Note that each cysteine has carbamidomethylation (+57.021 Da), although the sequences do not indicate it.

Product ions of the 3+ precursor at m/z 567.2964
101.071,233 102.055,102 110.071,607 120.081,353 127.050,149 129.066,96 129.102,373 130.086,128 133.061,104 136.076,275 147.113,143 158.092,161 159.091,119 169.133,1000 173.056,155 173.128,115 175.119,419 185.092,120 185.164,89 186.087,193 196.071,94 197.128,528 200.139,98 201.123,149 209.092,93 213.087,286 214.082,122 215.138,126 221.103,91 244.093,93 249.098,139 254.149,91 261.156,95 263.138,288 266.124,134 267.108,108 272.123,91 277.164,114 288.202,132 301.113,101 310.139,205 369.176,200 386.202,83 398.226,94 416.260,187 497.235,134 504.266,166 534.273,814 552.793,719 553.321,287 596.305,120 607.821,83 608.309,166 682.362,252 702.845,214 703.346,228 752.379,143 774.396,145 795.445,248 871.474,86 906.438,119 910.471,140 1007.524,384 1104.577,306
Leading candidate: VPVGDQPPDIEHQIR
Estimated confidence: 99%
Mods: none; Chemical formula: C74H118N22O24; Calculated mass: 1698.8689 Da; Matched intensity: 72%; Cleavages seen: 12 of 14; Measured neutral mass: 1698.867 Da
Fragment matches:
mz,ion
101.071,immonium Q
102.055,immonium E
110.071,immonium H
158.092,y1-NH3
169.133,a2
173.056,internal GD
175.119,y1
185.092,internal PD-CO
197.128,b2
213.087,internal PD
244.093,internal DQ
249.098,internal EH-H2O
254.149,internal PVG
266.124,internal HQ
267.108,internal EH
272.123,internal VGD
277.164,y4 2+
288.202,y2
301.113,internal GDQ
310.139,internal PPD
369.176,internal PVGD
398.226,y6 2+
416.260,y3
497.235,internal PVGDQ
504.266,y8 2+
534.273,y14 3+
552.793,y9 2+
553.321,y4
596.305,b6
607.821,y10-H2O 2+
608.309,y10-NH3 2+
682.362,y5
702.845,y12 2+
703.346,y12 2+ 13C
752.379,y13 2+
795.445,y6
910.471,y7
1007.524,y8
1104.577,y9

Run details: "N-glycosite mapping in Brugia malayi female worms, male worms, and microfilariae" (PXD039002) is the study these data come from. Sample species: Brugia malayi. The sample: material: microfilariae; time: microfilariae; treatment: PNGase F deglycosylation in 18O water; extract: total tryptic peptides (no enrichment). Digestion of the proteins employed trypsin. Mass spectrometer: Q Exactive. Fragmentation method: HCD.